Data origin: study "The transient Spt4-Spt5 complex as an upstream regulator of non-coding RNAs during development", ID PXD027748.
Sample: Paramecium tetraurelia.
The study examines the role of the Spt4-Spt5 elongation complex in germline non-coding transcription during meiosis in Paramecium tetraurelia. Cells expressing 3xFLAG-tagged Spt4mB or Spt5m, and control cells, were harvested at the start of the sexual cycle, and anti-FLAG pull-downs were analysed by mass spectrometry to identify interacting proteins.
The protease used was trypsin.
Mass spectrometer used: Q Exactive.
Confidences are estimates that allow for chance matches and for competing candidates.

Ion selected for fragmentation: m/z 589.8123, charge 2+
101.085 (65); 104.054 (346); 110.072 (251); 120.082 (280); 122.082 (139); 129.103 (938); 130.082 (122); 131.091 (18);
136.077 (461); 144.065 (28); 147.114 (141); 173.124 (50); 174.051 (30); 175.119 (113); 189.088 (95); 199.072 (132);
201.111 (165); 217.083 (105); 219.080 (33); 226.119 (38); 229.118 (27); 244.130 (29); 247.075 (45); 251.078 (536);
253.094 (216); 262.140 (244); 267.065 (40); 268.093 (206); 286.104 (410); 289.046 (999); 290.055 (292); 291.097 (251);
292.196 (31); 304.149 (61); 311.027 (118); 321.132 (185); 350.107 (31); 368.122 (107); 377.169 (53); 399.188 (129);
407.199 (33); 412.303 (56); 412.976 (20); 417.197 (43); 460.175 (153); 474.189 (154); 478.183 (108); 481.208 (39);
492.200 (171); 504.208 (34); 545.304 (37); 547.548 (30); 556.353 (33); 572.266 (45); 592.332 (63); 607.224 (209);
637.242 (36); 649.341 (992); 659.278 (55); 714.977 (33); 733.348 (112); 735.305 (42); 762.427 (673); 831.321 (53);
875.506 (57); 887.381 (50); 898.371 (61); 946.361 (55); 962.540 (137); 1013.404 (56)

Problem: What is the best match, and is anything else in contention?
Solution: DTSLIGGNFVR (99%)

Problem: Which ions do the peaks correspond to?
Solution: 649.34 is y6, 762.43 is y7, 286.10 is b3-H2O, 120.08 is imm F, 962.54 is y9, 199.07 is b2-H2O, 399.19 is b4-H2O, 175.12 is y1, 217.08 is b2, 189.09 is a2, 875.51 is y8, 417.20 is b4

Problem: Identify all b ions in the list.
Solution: b2 and b4.